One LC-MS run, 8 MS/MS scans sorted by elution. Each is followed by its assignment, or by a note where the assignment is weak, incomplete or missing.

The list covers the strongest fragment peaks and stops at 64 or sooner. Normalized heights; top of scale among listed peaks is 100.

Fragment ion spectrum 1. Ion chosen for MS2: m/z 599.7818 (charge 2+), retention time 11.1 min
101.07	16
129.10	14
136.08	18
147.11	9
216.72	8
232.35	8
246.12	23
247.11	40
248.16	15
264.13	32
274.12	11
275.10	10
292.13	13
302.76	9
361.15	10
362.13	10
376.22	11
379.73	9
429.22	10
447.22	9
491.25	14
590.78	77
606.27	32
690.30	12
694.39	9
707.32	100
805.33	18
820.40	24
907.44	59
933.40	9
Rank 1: QYSLTDDQTK [near certain, 99%]
Mods: none
Taxon: Eubacterium maltosivorans
What each peak is:
101.07	16 [a1]
129.10	14 [y1-H2O]
136.08	18 [imm(Y)]
147.11	9 [y1]
216.72	8 [?]
232.35	8 [?]
246.12	23 [?]
247.11	40 [?]
248.16	15 [y2]
264.13	32 [a2]
274.12	11 [b2-H2O]
275.10	10 [b2-NH3]
292.13	13 [b2]
302.76	9 [?]
361.15	10 [b3-H2O]
362.13	10 [b3-NH3]
376.22	11 [y3]
379.73	9 [?]
429.22	10 [?]
447.22	9 [?]
491.25	14 [y4]
590.78	77 [p-H2O^2]
606.27	32 [y5]
690.30	12 [b6-H2O]
694.39	9 [?]
707.32	100 [y6]
805.33	18 [b7-H2O]
820.40	24 [y7]
907.44	59 [y8]
933.40	9 [b8-H2O]

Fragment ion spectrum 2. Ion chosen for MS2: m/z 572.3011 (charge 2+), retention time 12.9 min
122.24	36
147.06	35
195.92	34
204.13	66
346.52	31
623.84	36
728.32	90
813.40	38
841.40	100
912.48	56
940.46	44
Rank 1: RYYAC[Propionamide]IVGK [long shot, 35%]
What each peak is:
122.24	36 [?]
147.06	35 [?]
195.92	34 [?]
204.13	66 [y2]
346.52	31 [?]
623.84	36 [?]
728.32	90 [b5]
813.40	38 [a6]
841.40	100 [b6]
912.48	56 [?]
940.46	44 [b7]

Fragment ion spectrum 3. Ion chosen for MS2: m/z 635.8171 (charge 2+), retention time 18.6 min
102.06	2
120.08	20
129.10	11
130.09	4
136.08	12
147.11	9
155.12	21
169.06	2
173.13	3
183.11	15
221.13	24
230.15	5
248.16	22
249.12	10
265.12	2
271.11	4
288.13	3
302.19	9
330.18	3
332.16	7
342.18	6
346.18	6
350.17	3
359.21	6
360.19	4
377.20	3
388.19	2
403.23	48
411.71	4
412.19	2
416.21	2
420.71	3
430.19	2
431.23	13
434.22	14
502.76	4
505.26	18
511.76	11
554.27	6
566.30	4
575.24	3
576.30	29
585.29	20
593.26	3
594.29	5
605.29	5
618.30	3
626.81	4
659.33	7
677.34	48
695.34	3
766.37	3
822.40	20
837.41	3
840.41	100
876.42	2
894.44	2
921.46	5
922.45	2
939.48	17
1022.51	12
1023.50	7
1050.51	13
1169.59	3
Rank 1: TFT[Dehydrated]VYTAAGETK [very likely, 85%]
Mods: dehydration on T3
Taxon: Eubacterium maltosivorans
What each peak is:
102.06	2 [imm(E)]
120.08	20 [imm(F)]
129.10	11 [y1-H2O]
130.09	4 [y1-NH3]
136.08	12 [imm(Y)]
147.11	9 [y1]
155.12	21 [internal T[Dehydrated]V-CO]
169.06	2 [?]
173.13	3 [?]
183.11	15 [internal T[Dehydrated]V]
221.13	24 [a2]
230.15	5 [y2-H2O]
248.16	22 [y2]
249.12	10 [b2]
265.12	2 [internal YT]
271.11	4 [?]
288.13	3 [?]
302.19	9 [?]
330.18	3 [internal FT[Dehydrated]V]
332.16	7 [b3]
342.18	6 [?]
346.18	6 [internal T[Dehydrated]VY]
350.17	3 [?]
359.21	6 [?]
360.19	4 [?]
377.20	3 [y3]
388.19	2 [?]
403.23	48 [a4]
411.71	4 [y8-H2O^2]
412.19	2 [?]
416.21	2 [y4-H2O]
420.71	3 [y8^2]
430.19	2 [?]
431.23	13 [b4]
434.22	14 [y4]
502.76	4 [y10-H2O^2]
505.26	18 [y5]
511.76	11 [y10^2]
554.27	6 [?]
566.30	4 [a5]
575.24	3 [?]
576.30	29 [y6]
585.29	20 [y11^2]
593.26	3 [?]
594.29	5 [b5]
605.29	5 [?]
618.30	3 [?]
626.81	4 [p-H2O^2]
659.33	7 [y7-H2O]
677.34	48 [y7]
695.34	3 [b6]
766.37	3 [b7]
822.40	20 [y8-H2O]
837.41	3 [b8]
840.41	100 [y8]
876.42	2 [b9-H2O]
894.44	2 [?]
921.46	5 [y9-H2O]
922.45	2 [y9-NH3]
939.48	17 [y9]
1022.51	12 [y10]
1023.50	7 [?]
1050.51	13 [?]
1169.59	3 [y11]

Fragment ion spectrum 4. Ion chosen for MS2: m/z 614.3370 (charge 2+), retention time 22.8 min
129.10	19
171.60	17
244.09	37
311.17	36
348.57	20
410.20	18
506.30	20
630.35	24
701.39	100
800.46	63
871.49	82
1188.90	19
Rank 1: EGGIAVANEVIR [very likely, 90%]
Mods: none
Taxon: Eubacterium maltosivorans
What each peak is:
129.10	19 [?]
171.60	17 [?]
244.09	37 [b3]
311.17	36 [?]
348.57	20 [?]
410.20	18 [b5-H2O]
506.30	20 [?]
630.35	24 [y5]
701.39	100 [y6]
800.46	63 [y7]
871.49	82 [y8]
1188.90	19 [?]

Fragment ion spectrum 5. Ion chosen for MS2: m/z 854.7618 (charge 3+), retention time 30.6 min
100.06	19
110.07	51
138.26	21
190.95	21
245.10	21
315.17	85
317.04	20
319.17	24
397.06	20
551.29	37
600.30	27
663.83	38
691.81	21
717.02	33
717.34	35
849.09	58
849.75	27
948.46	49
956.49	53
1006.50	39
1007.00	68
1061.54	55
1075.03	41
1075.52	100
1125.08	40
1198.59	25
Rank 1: NSIVHTGAVIEDGAHLENC[Propionamide]IVGSR [long shot, 35%]
What each peak is:
100.06	19 [?]
110.07	51 [imm(H)]
138.26	21 [?]
190.95	21 [?]
245.10	21 [?]
315.17	85 [b3]
317.04	20 [?]
319.17	24 [y3]
397.06	20 [?]
551.29	37 [b5]
600.30	27 [?]
663.83	38 [y12^2]
691.81	21 [?]
717.02	33 [?]
717.34	35 [?]
849.09	58 [p-NH3^3]
849.75	27 [?]
948.46	49 [y8]
956.49	53 [?]
1006.50	39 [y19^2]
1007.00	68 [y19^2 iso1]
1061.54	55 [y9]
1075.03	41 [y20^2]
1075.52	100 [y20^2 iso1]
1125.08	40 [?]
1198.59	25 [y10]

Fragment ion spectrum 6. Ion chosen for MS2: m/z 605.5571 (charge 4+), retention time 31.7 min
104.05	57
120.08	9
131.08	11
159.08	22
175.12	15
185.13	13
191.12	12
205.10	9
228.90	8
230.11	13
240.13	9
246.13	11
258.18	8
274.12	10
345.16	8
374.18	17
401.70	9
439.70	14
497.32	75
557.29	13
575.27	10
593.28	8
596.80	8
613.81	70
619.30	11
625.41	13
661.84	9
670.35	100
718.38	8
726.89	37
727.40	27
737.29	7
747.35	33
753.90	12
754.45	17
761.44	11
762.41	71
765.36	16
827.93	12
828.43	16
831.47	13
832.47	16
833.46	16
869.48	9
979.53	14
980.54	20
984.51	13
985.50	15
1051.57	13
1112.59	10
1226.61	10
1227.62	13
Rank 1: VC[Propionamide]AFTATMAILNQDDEKPPKR [likely, 75%]
What each peak is:
104.05	57 [imm(M)]
120.08	9 [imm(F)]
131.08	11 [?]
159.08	22 [?]
175.12	15 [y1]
185.13	13 [internal AI]
191.12	12 [?]
205.10	9 [?]
228.90	8 [?]
230.11	13 [?]
240.13	9 [?]
246.13	11 [a2]
258.18	8 [?]
274.12	10 [b2]
345.16	8 [b3]
374.18	17 [?]
401.70	9 [?]
439.70	14 [?]
497.32	75 [y4]
557.29	13 [?]
575.27	10 [b5-H2O]
593.28	8 [b5]
596.80	8 [?]
613.81	70 [y10^2]
619.30	11 [?]
625.41	13 [y5]
661.84	9 [y11-NH3^2]
670.35	100 [y11^2]
718.38	8 [y12-NH3^2]
726.89	37 [y12^2]
727.40	27 [?]
737.29	7 [?]
747.35	33 [b7-H2O]
753.90	12 [y13-NH3^2]
754.45	17 [y6]
761.44	11 [?]
762.41	71 [y13^2]
765.36	16 [b7]
827.93	12 [y14^2]
828.43	16 [y14^2 iso1]
831.47	13 [?]
832.47	16 [?]
833.46	16 [?]
869.48	9 [y7]
979.53	14 [?]
980.54	20 [?]
984.51	13 [y8]
985.50	15 [?]
1051.57	13 [?]
1112.59	10 [?]
1226.61	10 [y10]
1227.62	13 [?]

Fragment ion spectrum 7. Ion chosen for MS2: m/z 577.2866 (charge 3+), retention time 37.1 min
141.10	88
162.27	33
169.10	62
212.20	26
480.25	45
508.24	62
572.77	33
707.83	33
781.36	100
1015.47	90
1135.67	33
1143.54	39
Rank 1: PAFTGLGAPHWDAYAR [very likely, 90%]
Mods: none
Taxon: Eubacterium maltosivorans
What each peak is:
141.10	88 [a2]
162.27	33 [?]
169.10	62 [b2]
212.20	26 [?]
480.25	45 [y4]
508.24	62 [y8^2]
572.77	33 [?]
707.83	33 [?]
781.36	100 [y6]
1015.47	90 [y8]
1135.67	33 [?]
1143.54	39 [y10]

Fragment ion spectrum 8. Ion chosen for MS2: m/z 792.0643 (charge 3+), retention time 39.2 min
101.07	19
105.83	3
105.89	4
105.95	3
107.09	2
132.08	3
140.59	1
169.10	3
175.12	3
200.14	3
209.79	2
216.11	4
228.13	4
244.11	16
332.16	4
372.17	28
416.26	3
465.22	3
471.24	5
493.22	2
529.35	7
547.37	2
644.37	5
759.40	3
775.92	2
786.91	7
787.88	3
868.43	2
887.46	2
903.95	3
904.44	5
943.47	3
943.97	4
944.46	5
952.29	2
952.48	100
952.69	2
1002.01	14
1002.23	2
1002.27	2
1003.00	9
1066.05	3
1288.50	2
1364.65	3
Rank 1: GWQVPAYPLPENLQDDIIQR + a sodium ion in place of a proton (+21.982 Da) (site open) [very likely, 90%]
Taxon: Eubacterium maltosivorans
What each peak is:
101.07	19 [imm(Q)]
105.83	3 [?]
105.89	4 [?]
105.95	3 [?]
107.09	2 [?]
132.08	3 [?]
140.59	1 [?]
169.10	3 [internal PA]
175.12	3 [y1]
200.14	3 [internal QV-CO]
209.79	2 [?]
216.11	4 [a2]
228.13	4 [internal QV]
244.11	16 [b2]
332.16	4 [internal PAY]
372.17	28 [b3]
416.26	3 [y3]
465.22	3 [?]
471.24	5 [b4]
493.22	2 [?]
529.35	7 [y4]
547.37	2 [?]
644.37	5 [y5]
759.40	3 [y6]
775.92	2 [?]
786.91	7 [y13^2]
787.88	3 [?]
868.43	2 [y14^2]
887.46	2 [y7]
903.95	3 [y15^2]
904.44	5 [y15^2 iso1]
943.47	3 [y16-H2O^2]
943.97	4 [y16-NH3^2]
944.46	5 [?]
952.29	2 [?]
952.48	100 [y16^2]
952.69	2 [?]
1002.01	14 [y17^2]
1002.23	2 [?]
1002.27	2 [?]
1003.00	9 [?]
1066.05	3 [y18^2]
1288.50	2 [?]
1364.65	3 [?]

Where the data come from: Organism: Eubacterium maltosivorans. Recorded for this sample: material: cells; medium: basal medium with 2.5 g/L peptone and 2.5 g/L yeast extract; treatment: betaine; dose: 20 mM; time: late exponential phase. Protease for the digest: trypsin. The peptide ions were fragmented by HCD; the mass spectrometer was Orbitrap Exploris 480.